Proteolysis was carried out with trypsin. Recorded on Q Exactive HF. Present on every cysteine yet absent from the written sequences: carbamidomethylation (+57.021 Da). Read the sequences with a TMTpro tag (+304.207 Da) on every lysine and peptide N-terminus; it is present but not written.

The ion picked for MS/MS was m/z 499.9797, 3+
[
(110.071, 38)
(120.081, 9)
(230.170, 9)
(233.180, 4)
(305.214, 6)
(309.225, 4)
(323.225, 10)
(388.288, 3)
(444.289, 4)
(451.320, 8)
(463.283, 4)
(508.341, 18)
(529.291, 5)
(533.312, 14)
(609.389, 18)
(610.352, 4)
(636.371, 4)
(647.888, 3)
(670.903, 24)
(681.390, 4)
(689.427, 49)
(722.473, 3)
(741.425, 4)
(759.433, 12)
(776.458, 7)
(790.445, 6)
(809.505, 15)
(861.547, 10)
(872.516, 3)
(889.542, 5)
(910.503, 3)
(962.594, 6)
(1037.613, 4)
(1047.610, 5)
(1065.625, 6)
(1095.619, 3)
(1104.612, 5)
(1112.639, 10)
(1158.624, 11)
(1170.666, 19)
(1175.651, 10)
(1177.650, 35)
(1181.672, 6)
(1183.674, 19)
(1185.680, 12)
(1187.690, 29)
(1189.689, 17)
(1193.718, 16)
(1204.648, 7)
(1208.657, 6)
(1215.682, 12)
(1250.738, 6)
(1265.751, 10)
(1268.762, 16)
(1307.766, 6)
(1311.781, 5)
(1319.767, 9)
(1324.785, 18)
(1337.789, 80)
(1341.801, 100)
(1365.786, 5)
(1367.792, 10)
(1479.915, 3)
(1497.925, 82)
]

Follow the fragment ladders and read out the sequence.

The precursor has m/z 499.9797 and charge 3+, which gives a neutral mass of 1496.917 Da.

y ladder from the C-terminus, baseline water + proton = 19.018:
y1 451.320: +432.302 = K(+304.21)
y2 508.341: +57.021 = G
y3 609.389: +101.048 = T
y4 722.473: +113.084 = L/I
y5 809.505: +87.032 = S
y7 1037.613: +228.108 = tentatively D + L/I, or E + V, or M + P, order unknown
Delta mass, final y ion to intact peptide (MH+): 460.31 = R with the terminal +304.21

b ions in order from the N-terminus, measured from a proton (1.007):
b? 689.427: +688.420 = a gap, not read here
b? 776.458: +87.031 = S
b? 889.542: +113.084 = L/I
b? 1047.610: +158.068 = tentatively A + S, or G + T, order unknown
MH+ minus water minus the last b ion: 432.30 = K(+304.21)

Partial sequence: R(228.108 Da)SLTGK. L is written for L/I.

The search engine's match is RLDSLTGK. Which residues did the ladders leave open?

228.108: LD, 228.111 by calculation
Total: 1496.917 Da calculated, 1496.917 Da from the precursor.

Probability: 99%
Fragment matches: 305.214 is cleaved tag, 451.320 is y1, 508.341 is y2, 609.389 is y3, 689.427 is b3, 722.473 is y4, 759.433 is b4-NH3, 776.458 is b4, 809.505 is y5, 861.547 is a5, 872.516 is b5-NH3, 889.542 is b5, 1037.613 is y7, 1047.610 is b7, 1497.925 is p